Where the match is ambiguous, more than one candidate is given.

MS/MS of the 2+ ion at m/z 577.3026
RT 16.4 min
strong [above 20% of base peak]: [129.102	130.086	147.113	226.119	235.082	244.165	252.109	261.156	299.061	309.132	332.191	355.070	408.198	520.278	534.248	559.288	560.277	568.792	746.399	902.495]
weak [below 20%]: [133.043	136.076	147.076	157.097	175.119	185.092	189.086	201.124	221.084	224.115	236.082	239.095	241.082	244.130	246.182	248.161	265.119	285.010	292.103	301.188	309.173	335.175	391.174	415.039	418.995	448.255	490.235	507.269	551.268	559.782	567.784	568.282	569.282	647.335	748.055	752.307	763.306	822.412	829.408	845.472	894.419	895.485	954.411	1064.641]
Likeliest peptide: NHGVVLSDANK - confident
Modifications: none
Bond coverage: 9 of 10
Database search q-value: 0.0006
Ion assignments:
* 147.11 = y1
* 261.16 = y2
* 332.19 = y3
* 534.25 = y5
* 647.34 = y6
* 746.40 = y7
* 845.47 = y8
* 902.50 = y9
* 520.28 = y10++
* 252.11 = b2
* 309.13 = b3
* 408.20 = b4
* 507.27 = b5
* 822.41 = b8
* 129.10 = y1-H2O
* 130.09 = y1-NH3
* 244.13 = y2-NH3
* 235.08 = b2-NH3
* 292.10 = b3-NH3
* 391.17 = b4-NH3
* 490.24 = b5-NH3
* 224.12 = a2
* 568.79 = precursor-NH3++
* 157.10 = internal GV
* 201.12 = internal LS

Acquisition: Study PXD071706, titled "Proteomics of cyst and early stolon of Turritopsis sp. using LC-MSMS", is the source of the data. Sample details: organism: Turritopsis sp; material: cyst; treatment: mechanical injury. For digestion, trypsin was used. These are HCD spectra acquired on LTQ Orbitrap.